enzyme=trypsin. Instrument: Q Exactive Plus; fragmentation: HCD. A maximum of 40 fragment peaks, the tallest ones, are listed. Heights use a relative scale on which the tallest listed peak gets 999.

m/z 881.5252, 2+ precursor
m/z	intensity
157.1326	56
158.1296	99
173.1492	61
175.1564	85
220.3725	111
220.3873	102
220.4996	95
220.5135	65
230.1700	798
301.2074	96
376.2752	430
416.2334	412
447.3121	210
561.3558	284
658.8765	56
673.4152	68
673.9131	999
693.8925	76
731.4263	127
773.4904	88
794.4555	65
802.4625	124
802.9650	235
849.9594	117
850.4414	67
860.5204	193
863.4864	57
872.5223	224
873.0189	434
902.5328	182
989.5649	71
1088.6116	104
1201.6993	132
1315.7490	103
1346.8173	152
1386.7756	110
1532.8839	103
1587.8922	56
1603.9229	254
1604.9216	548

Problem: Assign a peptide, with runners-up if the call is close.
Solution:
- [TMT6plex]-ADK[TMT6plex]EWINAK[TMT6plex] [high]

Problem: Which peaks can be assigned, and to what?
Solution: {"230.1700": "tag ion", "301.2074": "b1", "376.2752": "y1", "416.2334": "b2", "447.3121": "y2", "561.3558": "y3", "673.9131": "y7++", "693.8925": "b8++", "731.4263": "y8++", "773.4904": "b3", "860.5204": "y5", "872.5223": "precursor-H2O++", "873.0189": "precursor-NH3++", "902.5328": "b4", "989.5649": "y6", "1088.6116": "b5", "1201.6993": "b6", "1315.7490": "b7", "1346.8173": "y7", "1386.7756": "b8"}

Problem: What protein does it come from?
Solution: Uncharacterized protein (DQK91_03085, A0A6P1ZJE1), residues 26 to 34.

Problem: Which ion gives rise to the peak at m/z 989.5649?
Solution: m/z: 989.5649 | Ion: y6 | Description: the last 6 residues (EWINAK), charge 1+

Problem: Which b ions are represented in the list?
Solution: b1, b2, b3, b4, b5, b6, b7 and b8.

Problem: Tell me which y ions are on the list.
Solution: y1, y2, y3, y5, y6, y7 and y8.